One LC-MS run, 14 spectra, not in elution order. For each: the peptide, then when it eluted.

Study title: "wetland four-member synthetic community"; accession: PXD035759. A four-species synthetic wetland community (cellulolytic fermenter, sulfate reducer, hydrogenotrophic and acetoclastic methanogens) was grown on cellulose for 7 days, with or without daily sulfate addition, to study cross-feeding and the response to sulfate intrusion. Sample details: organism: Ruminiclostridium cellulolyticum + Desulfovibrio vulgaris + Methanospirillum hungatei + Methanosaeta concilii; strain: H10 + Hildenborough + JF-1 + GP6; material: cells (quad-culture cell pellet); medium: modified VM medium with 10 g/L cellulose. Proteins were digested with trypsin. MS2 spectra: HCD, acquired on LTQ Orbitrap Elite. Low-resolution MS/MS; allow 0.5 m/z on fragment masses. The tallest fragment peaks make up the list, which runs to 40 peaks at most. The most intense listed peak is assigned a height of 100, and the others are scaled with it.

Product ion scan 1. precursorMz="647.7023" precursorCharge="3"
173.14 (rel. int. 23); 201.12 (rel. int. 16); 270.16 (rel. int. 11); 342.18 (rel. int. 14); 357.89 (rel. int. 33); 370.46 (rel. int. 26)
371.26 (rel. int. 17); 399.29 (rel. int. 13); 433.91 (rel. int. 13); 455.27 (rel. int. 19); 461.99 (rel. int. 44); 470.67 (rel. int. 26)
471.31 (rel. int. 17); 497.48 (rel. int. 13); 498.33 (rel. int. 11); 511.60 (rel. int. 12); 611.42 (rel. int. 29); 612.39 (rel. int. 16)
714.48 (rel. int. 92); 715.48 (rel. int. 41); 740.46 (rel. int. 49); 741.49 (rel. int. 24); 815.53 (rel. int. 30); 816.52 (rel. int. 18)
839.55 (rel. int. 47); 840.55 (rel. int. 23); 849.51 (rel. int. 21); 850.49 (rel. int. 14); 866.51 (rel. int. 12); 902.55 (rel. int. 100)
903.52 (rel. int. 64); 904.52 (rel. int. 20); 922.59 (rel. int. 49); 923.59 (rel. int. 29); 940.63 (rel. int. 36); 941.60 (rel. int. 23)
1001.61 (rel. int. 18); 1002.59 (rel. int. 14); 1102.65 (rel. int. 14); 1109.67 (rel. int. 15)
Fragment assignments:
714.48,y6
357.89,y6(2+)
815.53,y7
902.55,y8
1001.61,y9
1102.65,y10
611.42,b5
740.46,b6
839.55,b7
940.63,b8
470.67,b8(2+)
922.59,b8-H2O
461.99,b8-H2O(2+)
511.60,b9-H2O(2+)
1109.67,b10-NH3
715.48,y6 iso1
741.49,b6 iso1
816.52,y7 iso1
840.55,b7 iso1
903.52,y8 iso1
923.59,b8-H2O iso1
941.60,b8 iso1
1002.59,y9 iso1
Proposed peptides:
#1 KIQQIEVTVSTPDELIK | 99%
Eluted at 41.1 min

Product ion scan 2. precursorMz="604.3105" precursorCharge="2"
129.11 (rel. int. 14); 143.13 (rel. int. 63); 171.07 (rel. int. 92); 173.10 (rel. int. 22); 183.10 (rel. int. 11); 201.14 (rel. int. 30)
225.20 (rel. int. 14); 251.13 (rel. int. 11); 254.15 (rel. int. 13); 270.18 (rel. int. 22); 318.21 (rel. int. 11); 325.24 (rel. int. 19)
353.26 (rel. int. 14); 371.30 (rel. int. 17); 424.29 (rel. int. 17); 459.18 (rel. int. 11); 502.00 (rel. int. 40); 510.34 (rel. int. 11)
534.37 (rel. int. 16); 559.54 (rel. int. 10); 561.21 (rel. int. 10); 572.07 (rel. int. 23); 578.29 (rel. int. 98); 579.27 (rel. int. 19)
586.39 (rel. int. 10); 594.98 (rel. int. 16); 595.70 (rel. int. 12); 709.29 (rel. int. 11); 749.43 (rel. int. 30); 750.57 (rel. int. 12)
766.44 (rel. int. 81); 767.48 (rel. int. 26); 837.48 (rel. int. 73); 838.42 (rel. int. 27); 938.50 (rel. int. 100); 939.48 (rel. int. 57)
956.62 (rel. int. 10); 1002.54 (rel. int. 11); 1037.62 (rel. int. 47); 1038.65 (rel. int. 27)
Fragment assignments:
318.21,y3
578.29,y5
709.29,y6
766.44,y7
837.48,y8
938.50,y9
1037.62,y10
171.07,b2
270.18,b3
371.30,b4
129.11,y1-H2O
749.43,y7-NH3
510.34,y10-H2O(2+)
353.26,b4-H2O
424.29,b5-H2O
143.13,a2
595.70,p-H2O(2+)
579.27,y5 iso1
750.57,y7-NH3 iso1
767.48,y7 iso1
838.42,y8 iso1
939.48,y9 iso1
1038.65,y10 iso1
Proposed peptides:
#1 AVVTAGMPYGNK | 99%
Eluted at 21.3 min

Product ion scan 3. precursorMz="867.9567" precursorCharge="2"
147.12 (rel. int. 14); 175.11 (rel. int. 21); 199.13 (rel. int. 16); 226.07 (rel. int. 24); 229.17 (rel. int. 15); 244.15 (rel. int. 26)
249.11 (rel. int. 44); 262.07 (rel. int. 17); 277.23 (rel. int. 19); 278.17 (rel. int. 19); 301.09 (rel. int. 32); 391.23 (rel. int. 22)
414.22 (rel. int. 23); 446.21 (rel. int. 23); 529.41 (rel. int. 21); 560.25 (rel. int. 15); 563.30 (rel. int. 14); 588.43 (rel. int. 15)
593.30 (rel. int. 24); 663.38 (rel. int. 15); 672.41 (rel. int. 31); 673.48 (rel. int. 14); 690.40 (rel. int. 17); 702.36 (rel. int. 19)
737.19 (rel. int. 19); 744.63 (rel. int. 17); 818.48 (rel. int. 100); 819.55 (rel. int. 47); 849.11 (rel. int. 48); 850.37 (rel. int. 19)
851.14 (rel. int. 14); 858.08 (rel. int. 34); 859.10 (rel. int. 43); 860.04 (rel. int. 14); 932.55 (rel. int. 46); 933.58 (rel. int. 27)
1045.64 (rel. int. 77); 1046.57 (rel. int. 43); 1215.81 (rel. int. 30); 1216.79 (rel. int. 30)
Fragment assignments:
147.12,y1
262.07,y2
446.21,y4
593.30,y5
818.48,y7
932.55,y8
1045.64,y9
1215.81,y11
277.23,b2
391.23,b3
690.40,b6
244.15,y2-H2O
560.25,b5-NH3
672.41,b6-H2O
249.11,a2
859.10,p-H2O(2+)
673.48,b6-H2O iso1
819.55,y7 iso1
933.58,y8 iso1
1046.57,y9 iso1
Proposed peptides:
#1 LYNEGILNPQFALDK | 99%
Eluted at 46.7 min

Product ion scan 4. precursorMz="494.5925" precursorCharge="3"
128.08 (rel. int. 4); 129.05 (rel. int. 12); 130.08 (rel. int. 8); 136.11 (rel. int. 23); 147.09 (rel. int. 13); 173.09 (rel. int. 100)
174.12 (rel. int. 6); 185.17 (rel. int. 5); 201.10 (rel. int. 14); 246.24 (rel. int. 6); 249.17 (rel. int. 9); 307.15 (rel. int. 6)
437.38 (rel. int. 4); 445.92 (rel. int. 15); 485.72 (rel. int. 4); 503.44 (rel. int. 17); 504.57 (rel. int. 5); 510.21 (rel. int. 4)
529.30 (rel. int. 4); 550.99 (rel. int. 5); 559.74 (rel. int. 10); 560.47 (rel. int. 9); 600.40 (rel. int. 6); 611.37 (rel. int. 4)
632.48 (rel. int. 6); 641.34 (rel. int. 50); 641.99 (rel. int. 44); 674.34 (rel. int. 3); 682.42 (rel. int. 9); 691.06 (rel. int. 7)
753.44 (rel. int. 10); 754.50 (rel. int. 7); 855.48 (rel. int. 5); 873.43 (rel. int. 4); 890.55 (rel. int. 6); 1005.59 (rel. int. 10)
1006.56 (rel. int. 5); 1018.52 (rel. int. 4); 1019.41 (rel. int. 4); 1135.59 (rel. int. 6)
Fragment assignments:
147.09,y1
246.24,y2
510.21,y4
611.37,y5
682.42,y6
753.44,y7
890.55,y8
445.92,y8(2+)
1005.59,y9
503.44,y9(2+)
559.74,y10(2+)
641.34,y11(2+)
691.06,y12(2+)
201.10,b2
129.05,y1-H2O
550.99,y10-H2O(2+)
632.48,y11-H2O(2+)
173.09,a2
136.11,Y immonium
1006.56,y9 iso1
Proposed peptides:
#1 TVYLDHAATTYVK | 99%
Eluted at 25.0 min

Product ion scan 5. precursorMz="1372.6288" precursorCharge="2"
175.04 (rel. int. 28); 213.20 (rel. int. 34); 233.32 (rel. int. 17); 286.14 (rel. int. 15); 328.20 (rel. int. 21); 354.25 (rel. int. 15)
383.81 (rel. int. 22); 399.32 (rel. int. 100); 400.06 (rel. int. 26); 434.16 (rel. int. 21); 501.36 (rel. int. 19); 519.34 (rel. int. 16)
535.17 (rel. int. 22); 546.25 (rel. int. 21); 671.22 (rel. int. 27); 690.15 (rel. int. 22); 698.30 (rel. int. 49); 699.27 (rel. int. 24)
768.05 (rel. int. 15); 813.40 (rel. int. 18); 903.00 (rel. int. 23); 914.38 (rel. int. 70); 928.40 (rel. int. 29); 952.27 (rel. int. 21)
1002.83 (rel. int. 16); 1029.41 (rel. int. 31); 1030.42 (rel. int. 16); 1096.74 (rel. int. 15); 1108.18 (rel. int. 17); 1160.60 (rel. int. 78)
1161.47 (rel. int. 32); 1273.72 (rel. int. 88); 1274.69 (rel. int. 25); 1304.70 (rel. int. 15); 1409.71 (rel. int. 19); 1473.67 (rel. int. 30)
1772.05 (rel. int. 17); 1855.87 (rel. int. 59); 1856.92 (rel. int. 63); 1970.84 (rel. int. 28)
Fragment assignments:
175.04,y1
434.16,y4
535.17,y5
698.30,y6
813.40,y7
914.38,y8
1029.41,y9
1160.60,y10
1273.72,y11
1473.67,y13
1855.87,y17
928.40,y17(2+)
1970.84,y18
213.20,b2
328.20,b3
399.32,b4
1108.18,y20-H2O(2+)
699.27,y6 iso1
1030.42,y9 iso1
1161.47,y10 iso1
1274.69,y11 iso1
1856.92,y17 iso1
Proposed peptides:
#1 IVDAIFDDPNGNSIIMDTDYTGMAR | 99%
Eluted at 51.0 min

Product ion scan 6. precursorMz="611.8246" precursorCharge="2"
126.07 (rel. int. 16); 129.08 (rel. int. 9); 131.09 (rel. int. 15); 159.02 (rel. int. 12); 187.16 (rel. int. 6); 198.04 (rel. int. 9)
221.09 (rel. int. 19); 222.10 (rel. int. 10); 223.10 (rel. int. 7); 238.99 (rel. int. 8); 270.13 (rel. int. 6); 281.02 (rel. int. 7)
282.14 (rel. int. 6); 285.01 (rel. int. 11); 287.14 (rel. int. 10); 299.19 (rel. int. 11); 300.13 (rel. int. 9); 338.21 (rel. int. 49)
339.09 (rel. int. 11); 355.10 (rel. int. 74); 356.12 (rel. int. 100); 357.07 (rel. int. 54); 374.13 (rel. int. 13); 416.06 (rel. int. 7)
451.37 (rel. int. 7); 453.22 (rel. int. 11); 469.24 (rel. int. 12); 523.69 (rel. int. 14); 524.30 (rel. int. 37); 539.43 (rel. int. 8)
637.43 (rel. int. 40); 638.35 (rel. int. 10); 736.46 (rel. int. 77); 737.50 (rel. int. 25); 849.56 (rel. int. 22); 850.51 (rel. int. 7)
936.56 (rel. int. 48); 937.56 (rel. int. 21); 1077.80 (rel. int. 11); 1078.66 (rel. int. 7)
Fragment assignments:
338.21,y2
453.22,y3
524.30,y4
637.43,y5
736.46,y6
849.56,y7
936.56,y8
159.02,b2
287.14,b3
374.13,b4
270.13,b3-NH3
356.12,b4-H2O
469.24,b5-H2O
131.09,a2
638.35,y5 iso1
737.50,y6 iso1
850.51,y7 iso1
937.56,y8 iso1
Proposed peptides:
#1 SAQSIVLADYR | 99%
Eluted at 29.4 min

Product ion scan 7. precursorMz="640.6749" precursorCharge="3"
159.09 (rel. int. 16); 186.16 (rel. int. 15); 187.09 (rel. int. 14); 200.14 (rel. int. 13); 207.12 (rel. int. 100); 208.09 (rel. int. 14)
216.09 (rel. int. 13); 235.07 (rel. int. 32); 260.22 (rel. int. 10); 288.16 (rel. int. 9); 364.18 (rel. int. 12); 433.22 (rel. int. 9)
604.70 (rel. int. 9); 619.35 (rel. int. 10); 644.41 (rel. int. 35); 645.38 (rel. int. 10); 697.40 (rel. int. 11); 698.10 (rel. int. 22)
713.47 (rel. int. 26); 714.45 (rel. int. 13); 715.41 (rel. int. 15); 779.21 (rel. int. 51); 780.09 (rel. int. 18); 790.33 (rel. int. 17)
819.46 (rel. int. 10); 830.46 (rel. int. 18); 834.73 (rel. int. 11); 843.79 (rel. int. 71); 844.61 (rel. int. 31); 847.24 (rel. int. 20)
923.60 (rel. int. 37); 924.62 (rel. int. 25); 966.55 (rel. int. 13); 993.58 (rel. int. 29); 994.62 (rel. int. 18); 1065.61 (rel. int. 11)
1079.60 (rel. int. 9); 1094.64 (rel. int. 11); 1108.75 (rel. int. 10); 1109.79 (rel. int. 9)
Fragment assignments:
260.22,y2
713.47,y6
923.60,y8
1108.75,y10
697.40,y13(2+)
779.21,y14(2+)
843.79,y15(2+)
235.07,b2
364.18,b3
1094.64,b10
834.73,y15-H2O(2+)
207.12,a2
604.70,y11(2+) or b11(2+)
714.45,y6 iso1
924.62,y8 iso1
Proposed peptides:
#1 SFEYDAVGKPLPEVQIK | 99%
Eluted at 39.9 min

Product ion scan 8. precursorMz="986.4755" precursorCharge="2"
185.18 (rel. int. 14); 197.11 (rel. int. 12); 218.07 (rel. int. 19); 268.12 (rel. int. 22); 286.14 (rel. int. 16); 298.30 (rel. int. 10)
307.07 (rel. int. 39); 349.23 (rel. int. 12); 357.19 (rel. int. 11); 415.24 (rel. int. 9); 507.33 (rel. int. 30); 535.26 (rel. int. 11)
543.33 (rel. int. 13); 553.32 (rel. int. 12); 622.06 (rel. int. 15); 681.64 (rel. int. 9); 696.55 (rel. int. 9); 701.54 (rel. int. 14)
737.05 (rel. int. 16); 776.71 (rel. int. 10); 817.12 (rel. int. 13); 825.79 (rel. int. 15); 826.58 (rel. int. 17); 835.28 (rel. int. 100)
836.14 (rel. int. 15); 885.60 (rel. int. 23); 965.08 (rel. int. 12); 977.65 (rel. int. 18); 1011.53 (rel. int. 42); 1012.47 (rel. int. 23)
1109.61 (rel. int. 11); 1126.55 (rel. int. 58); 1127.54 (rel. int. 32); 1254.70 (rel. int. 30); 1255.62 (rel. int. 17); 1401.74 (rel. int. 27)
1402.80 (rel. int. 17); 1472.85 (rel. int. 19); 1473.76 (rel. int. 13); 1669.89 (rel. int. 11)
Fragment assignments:
218.07,y2
349.23,y3
507.33,y5
622.06,y6
826.58,y8
1011.53,y11
1126.55,y12
1254.70,y13
1401.74,y14
701.54,y14(2+)
1472.85,y15
737.05,y15(2+)
835.28,y17(2+)
885.60,y18(2+)
1109.61,y12-NH3
185.18,b2-H2O
286.14,b3-H2O
553.32,b6-H2O
543.33,a6
977.65,p-H2O(2+)
1012.47,y11 iso1
1127.54,y12 iso1
1255.62,y13 iso1
1402.80,y14 iso1
1473.76,y15 iso1
Proposed peptides:
#1 TTTPVAFKDGGAFGDGTMAK | 99%
Eluted at 31.8 min

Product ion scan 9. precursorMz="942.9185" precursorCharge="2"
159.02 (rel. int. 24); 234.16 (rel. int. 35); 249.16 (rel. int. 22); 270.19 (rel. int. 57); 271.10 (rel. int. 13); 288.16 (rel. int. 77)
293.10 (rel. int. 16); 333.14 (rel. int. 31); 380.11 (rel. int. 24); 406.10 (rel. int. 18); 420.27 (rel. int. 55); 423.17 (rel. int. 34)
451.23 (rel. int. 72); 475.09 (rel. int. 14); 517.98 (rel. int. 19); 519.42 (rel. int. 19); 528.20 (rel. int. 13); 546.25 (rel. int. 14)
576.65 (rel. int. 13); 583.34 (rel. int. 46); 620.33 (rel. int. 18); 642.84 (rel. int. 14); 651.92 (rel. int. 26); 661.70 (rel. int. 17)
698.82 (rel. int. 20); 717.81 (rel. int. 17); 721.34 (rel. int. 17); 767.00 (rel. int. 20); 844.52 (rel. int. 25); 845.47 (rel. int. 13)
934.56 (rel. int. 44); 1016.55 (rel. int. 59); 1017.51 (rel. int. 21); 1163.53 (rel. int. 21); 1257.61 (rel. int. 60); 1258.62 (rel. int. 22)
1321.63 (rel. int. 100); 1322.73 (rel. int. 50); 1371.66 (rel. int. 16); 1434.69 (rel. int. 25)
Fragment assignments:
234.16,y2
333.14,y3
420.27,y4
583.34,y5
844.52,y7
1016.55,y9
1163.53,y10
1321.63,y12
1434.69,y13
717.81,y13(2+)
159.02,b2
288.16,b3
451.23,b4
270.19,b3-H2O
546.25,b5-H2O
423.17,a4
845.47,y7 iso1
1017.51,y9 iso1
1322.73,y12 iso1
Proposed peptides:
#1 ASEYIGTM(+15.99)GDNFYSVSK | 99%
Eluted at 32.7 min

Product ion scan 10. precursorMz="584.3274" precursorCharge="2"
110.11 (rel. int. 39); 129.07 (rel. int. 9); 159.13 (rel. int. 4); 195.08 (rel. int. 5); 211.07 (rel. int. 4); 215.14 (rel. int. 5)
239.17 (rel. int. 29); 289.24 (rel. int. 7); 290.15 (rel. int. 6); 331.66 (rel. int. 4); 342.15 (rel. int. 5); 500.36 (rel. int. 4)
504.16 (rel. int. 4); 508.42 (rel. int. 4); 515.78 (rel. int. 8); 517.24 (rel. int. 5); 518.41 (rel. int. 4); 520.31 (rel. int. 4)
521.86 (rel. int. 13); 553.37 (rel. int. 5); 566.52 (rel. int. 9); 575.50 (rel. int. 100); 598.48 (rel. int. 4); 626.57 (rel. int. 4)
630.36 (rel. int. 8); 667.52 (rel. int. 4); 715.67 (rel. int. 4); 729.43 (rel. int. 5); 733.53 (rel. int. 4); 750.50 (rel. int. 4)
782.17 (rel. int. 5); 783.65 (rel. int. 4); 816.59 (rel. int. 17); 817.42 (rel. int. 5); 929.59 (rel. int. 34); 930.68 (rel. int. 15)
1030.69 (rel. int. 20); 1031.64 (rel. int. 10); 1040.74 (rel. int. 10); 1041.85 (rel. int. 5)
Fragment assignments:
289.24,y2
517.24,y4
630.36,y5
729.43,y6
816.59,y7
929.59,y8
1030.69,y9
515.78,y9(2+)
239.17,b2
750.50,b7
500.36,y4-NH3
520.31,b5-H2O
211.07,a2
575.50,p-H2O(2+)
817.42,y7 iso1
930.68,y8 iso1
1031.64,y9 iso1
Proposed peptides:
#1 HTLSVLVENR | 99%
Eluted at 24.7 min

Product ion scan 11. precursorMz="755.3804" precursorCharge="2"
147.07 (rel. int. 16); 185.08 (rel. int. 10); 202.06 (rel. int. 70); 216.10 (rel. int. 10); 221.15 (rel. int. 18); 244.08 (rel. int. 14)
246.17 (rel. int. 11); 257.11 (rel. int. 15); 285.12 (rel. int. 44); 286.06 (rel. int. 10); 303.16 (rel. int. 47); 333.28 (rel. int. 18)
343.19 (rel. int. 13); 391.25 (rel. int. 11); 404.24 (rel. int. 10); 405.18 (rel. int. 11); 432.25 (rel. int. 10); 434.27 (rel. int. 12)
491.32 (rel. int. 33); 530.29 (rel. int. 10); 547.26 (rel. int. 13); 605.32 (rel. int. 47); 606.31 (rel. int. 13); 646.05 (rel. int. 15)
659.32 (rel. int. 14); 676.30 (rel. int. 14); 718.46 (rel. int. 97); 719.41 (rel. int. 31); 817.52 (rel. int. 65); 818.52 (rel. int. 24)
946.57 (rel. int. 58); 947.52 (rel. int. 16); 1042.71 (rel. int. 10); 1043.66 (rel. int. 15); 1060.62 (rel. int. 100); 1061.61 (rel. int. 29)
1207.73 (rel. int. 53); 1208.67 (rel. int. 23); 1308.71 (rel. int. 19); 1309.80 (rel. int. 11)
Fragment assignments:
147.07,y1
246.17,y2
333.28,y3
434.27,y4
491.32,y5
605.32,y6
718.46,y7
817.52,y8
946.57,y9
1060.62,y10
1207.73,y11
1308.71,y12
202.06,b2
303.16,b3
1043.66,y10-NH3
646.05,y12-H2O(2+)
185.08,b2-NH3
285.12,b3-H2O
432.25,b4-H2O
547.26,b5-NH3
676.30,b6-NH3
606.31,y6 iso1
719.41,y7 iso1
818.52,y8 iso1
947.52,y9 iso1
1061.61,y10 iso1
1208.67,y11 iso1
1309.80,y12 iso1
Proposed peptides:
#1 SNTFNEVLNGTSVK | 99%
Eluted at 32.6 min

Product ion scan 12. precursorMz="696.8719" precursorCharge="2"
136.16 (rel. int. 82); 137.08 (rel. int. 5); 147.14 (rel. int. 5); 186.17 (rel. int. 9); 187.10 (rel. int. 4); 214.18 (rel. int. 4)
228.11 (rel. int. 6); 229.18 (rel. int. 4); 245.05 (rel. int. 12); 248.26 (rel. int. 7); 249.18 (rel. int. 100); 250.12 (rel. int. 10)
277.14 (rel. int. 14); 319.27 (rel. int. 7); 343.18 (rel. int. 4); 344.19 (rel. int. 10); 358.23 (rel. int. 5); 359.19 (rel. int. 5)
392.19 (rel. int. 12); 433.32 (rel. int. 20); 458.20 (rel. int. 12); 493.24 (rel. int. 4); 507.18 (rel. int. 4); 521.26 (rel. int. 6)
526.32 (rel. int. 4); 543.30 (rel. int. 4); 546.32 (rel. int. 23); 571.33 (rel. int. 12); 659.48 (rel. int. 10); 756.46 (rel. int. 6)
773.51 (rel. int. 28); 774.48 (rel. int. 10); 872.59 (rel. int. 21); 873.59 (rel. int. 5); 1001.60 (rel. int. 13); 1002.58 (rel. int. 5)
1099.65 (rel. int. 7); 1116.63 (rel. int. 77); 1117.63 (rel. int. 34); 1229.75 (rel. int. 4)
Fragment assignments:
147.14,y1
248.26,y2
319.27,y3
433.32,y4
546.32,y5
659.48,y6
773.51,y7
872.59,y8
1001.60,y9
1116.63,y10
277.14,b2
392.19,b3
521.26,b4
756.46,y7-NH3
1099.65,y10-NH3
249.18,a2
493.24,a4
774.48,y7 iso1
873.59,y8 iso1
1002.58,y9 iso1
1117.63,y10 iso1
Proposed peptides:
#1 YIDEVNILNATK | 99%
Eluted at 38.5 min

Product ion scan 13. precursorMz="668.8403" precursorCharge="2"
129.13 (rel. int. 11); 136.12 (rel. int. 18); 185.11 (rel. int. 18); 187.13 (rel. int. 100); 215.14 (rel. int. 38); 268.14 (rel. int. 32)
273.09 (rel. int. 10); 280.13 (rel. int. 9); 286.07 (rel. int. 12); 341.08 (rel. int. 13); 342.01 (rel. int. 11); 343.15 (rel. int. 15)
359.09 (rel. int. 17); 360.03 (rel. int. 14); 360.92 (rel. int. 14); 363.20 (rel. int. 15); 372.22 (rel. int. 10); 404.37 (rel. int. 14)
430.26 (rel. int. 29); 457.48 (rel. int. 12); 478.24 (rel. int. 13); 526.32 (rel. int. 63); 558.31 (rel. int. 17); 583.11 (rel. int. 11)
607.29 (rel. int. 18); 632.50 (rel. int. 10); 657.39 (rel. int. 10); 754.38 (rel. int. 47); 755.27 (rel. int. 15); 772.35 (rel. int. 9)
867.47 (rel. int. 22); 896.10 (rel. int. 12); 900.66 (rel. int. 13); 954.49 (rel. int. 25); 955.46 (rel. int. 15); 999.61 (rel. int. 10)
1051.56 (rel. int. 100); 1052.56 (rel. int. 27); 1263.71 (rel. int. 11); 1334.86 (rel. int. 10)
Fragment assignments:
363.20,y3
478.24,y4
607.29,y5
754.38,y6
867.47,y7
954.49,y8
1051.56,y9
526.32,y9(2+)
583.11,y10(2+)
286.07,b3
268.14,b3-H2O
755.27,y6 iso1
955.46,y8 iso1
1052.56,y9 iso1
Proposed peptides:
#1 ATLPSIFEDSTR | 98%
Eluted at 39.9 min

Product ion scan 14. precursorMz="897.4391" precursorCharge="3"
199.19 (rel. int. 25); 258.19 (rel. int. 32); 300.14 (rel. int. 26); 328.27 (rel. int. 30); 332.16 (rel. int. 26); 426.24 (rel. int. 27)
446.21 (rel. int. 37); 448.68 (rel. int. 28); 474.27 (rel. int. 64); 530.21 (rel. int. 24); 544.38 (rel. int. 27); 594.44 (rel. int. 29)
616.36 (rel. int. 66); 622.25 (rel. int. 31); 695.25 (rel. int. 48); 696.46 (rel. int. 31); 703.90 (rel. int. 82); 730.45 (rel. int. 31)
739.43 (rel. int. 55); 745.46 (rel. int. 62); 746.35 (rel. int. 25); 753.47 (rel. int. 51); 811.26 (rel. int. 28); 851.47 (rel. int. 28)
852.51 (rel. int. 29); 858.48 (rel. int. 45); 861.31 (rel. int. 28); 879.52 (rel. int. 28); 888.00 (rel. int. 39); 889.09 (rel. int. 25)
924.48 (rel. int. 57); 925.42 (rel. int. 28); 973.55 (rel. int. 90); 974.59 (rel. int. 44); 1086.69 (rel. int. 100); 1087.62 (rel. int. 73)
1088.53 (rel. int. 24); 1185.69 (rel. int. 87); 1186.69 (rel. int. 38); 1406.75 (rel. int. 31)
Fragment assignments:
332.16,y3
446.21,y4
616.36,y6
745.46,y7
858.48,y8
973.55,y9
1086.69,y10
1185.69,y11
811.26,b8
924.48,b9
1406.75,b13
703.90,b13(2+)
753.47,b14(2+)
258.19,y2-NH3
746.35,y7 iso1
925.42,b9 iso1
974.59,y9 iso1
1186.69,y11 iso1
Proposed peptides:
#1 SDVSHGNNIYFDGVVIDIEGLNGQK | 99%
Eluted at 51.5 min